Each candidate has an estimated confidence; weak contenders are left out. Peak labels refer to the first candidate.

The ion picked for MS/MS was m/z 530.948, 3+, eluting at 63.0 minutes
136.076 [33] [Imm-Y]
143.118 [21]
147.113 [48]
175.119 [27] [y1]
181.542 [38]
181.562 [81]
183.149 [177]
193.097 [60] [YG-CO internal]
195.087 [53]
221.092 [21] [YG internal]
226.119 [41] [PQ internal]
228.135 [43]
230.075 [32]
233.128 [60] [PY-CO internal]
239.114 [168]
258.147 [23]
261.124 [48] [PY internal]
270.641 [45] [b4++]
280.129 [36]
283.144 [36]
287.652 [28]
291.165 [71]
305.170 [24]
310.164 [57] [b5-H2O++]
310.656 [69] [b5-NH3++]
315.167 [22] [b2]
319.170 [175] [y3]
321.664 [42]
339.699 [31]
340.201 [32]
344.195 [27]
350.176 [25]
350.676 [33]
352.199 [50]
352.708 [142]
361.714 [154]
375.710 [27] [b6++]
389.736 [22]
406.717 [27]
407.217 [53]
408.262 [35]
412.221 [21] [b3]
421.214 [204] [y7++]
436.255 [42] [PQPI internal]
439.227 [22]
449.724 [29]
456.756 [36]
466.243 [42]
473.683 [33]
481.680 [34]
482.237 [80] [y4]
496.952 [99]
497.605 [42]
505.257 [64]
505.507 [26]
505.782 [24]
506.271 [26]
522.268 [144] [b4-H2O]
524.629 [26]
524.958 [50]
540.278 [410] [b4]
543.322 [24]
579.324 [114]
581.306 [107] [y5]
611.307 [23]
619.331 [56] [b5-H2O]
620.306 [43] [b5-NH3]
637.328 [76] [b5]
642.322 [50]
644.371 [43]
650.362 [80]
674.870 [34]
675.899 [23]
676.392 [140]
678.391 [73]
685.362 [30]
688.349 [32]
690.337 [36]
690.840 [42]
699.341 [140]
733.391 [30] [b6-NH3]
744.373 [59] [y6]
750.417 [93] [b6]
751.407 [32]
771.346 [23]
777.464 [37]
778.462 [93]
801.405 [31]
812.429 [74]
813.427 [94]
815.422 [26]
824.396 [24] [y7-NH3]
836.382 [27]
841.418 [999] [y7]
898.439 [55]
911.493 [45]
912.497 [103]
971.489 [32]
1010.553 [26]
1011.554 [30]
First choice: (cam)-EKPQPIPYVYGSR
Reliability: possible, 45%
Alternatives: EK(cam)PQPIPYVYGSR (unlikely, 20%); E(cam)KPQPIPYVYGSR (unlikely, 5%)
Too few site-determining ions to place the modification firmly.
Observed mass: 1589.822 Da

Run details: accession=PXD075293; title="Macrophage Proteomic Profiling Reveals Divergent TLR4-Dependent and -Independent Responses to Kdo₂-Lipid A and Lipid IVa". The sample was sourced from Mus musculus. Sample details: strain: immortalized bone-marrow-derived macrophages (iBMDM); material: cells; genotype: wild type; treatment: Pam3CSK4 priming then transfected Kdo2-lipid A (double stimulation); time: 6 h priming then 24 h transfection. Peptides were produced with trypsin as the protease. The fragmentation method was HCD, and the measurements were made on LTQ Orbitrap Elite.